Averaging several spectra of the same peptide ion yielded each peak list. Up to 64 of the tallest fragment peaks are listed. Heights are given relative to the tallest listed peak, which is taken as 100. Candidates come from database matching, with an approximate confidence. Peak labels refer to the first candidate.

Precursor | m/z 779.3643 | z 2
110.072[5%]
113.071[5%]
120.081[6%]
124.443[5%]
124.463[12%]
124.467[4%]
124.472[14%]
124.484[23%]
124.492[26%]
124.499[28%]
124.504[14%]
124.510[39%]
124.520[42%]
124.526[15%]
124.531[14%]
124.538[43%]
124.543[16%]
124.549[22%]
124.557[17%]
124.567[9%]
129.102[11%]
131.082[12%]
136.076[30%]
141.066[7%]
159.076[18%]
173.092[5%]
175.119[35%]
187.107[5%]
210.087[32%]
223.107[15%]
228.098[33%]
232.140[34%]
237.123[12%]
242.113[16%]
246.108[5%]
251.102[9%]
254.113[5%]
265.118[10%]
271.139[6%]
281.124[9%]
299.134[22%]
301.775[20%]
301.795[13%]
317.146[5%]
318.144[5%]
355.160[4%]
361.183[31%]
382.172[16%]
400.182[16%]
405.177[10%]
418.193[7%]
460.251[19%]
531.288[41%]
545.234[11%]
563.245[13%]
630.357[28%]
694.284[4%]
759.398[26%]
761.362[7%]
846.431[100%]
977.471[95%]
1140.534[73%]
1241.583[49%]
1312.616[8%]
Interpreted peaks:
175.119	y1 +R
232.140	y2 +G
361.183	y3 +E
460.251	y4 +V
531.288	y5 +A
630.357	y6 +V
759.398	y7 +E
846.431	y8 +S
977.471	y9 +M
1140.534	y10 +Y
1241.583	y11 +T
1312.616	y12 +A
159.076	b2 +GT
246.108	b3 +S
317.146	b4 +A
418.193	b5 +T
141.066	b2-H2O
228.098	b3-H2O
299.134	b4-H2O
400.182	b5-H2O
563.245	b6-H2O
694.284	b7-H2O
131.082	a2
173.092	internal AT
237.123	internal TY-CO
265.118	internal TY
136.076	imm Y
Ranked matches: {"GTSATYMSEVAVEGR": 0.99}
PTMs: none | Chemical formula: C64H104N18O25S | Share of listed intensity explained: 57% | Cleavages seen: 13 of 14 | Source protein: Alpha-ketoglutarate permease (kgtP, P0AEX3) | Species: Escherichia coli | Order not shown by the fragments: G1-T2

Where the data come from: Taxon: Escherichia coli. The method of fragmentation was HCD.